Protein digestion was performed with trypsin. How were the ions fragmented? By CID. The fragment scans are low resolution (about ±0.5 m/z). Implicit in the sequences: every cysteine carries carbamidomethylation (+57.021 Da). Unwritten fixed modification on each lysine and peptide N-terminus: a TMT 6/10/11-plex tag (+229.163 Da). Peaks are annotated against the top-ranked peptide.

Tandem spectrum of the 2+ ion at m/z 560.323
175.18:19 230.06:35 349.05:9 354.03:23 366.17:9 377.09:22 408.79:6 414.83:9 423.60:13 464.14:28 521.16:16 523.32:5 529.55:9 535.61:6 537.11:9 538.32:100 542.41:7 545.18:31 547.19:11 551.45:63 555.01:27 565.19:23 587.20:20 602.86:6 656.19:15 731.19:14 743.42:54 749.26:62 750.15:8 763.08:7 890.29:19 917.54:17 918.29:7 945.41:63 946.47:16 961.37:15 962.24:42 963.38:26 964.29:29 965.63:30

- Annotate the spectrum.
  y1+ +R = 175.18; y4++ +SPV = 230.06; y6+ +TP = 656.19; y7+ +S = 743.42; b1+ +F = 377.09; b2+ +S = 464.14; b3+ +T = 565.19; b5+ +PS = 749.26; b7+ +PV = 945.41; y3-NH3+ = 354.03; b3-H2O+ = 547.19; b5-H2O+ = 731.19; a1+ = 349.05; a3+ or y5-H2O+ = 537.11; prec-H2O++ = 551.45; b5+ M+1 = 750.15; b7+ M+1 = 946.47

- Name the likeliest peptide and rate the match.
  FSTPSPVR
Probability correct: 0.99
Not ruled out: none found

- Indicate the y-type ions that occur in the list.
  y1, y4, y6 and y7.